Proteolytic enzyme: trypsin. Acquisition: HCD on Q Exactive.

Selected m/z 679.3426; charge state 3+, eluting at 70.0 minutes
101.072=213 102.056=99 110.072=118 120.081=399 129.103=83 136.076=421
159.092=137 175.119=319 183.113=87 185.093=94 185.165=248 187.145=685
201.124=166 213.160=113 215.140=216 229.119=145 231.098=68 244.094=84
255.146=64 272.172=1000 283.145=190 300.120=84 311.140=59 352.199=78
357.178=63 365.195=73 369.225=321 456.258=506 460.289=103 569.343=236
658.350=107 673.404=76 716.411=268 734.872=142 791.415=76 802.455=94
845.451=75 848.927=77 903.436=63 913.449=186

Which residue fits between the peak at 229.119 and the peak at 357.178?
The two peaks differ by 128.059; this matches glutamine (Q), residue mass 128.059.

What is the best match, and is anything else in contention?
IDQSK(gg)FQETEFLSPPR [99%]

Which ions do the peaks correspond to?
101.072 (imm. Q), 102.056 (imm. E), 120.081 (imm. F), 175.119 (y1), 185.093 (internal SP), 201.124 (a2), 229.119 (b2), 231.098 (internal ET), 244.094 (internal DQ), 255.146 (y2-NH3), 272.172 (y2), 352.199 (y3-NH3), 357.178 (b3), 369.225 (y3), 456.258 (y4), 569.343 (y5), 716.411 (y6), 845.451 (y7)